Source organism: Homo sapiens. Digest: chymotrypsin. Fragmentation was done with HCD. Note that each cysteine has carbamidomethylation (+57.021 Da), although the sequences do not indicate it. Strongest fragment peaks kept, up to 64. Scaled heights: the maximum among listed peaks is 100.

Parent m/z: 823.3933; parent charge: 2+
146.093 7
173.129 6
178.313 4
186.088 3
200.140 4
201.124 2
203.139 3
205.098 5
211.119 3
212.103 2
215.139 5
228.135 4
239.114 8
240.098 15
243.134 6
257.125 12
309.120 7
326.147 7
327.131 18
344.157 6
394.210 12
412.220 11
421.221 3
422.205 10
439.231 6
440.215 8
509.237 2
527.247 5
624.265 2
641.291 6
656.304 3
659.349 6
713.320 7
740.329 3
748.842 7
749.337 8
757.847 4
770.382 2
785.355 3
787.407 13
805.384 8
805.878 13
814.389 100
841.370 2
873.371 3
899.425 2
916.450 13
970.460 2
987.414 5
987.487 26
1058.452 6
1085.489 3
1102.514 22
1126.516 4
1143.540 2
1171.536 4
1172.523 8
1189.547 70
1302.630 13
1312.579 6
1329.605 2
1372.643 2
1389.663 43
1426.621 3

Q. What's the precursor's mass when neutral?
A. 1644.772 Da, where the mass equals 2 times (m/z − 1.00728).

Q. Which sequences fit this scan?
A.
#1 QQSISDAEQRGENAL | 99%

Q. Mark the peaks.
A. y2 (203.139); y6 (659.349); y7 (787.407); y7++ (394.210); y8 (916.450); y9 (987.487); y10 (1102.514); y11 (1189.547); y12 (1302.630); y13 (1389.663); b2 (257.125); b3 (344.157); b10 (1143.540); b12 (1329.605); b14++ (757.847); y7-NH3 (770.382); y8-NH3 (899.425); y9-NH3 (970.460); y10-NH3 (1085.489); y11-H2O (1171.536); y11-NH3 (1172.523); y13-NH3 (1372.643); b2-H2O (239.114); b2-NH3 (240.098); b3-H2O (326.147); b3-NH3 (327.131); b4-H2O (439.231); b4-NH3 (440.215); b5-NH3 (527.247); b6-H2O (641.291); b8-H2O (841.370); b10-NH3 (1126.516); b12-NH3 (1312.579); b12-H2O++ (656.304); b13-NH3 (1426.621); b14-H2O++ (748.842); b14-NH3++ (749.337); precursor-H2O++ (814.389); int SI-CO (173.129); int NA (186.088); int SI (201.124)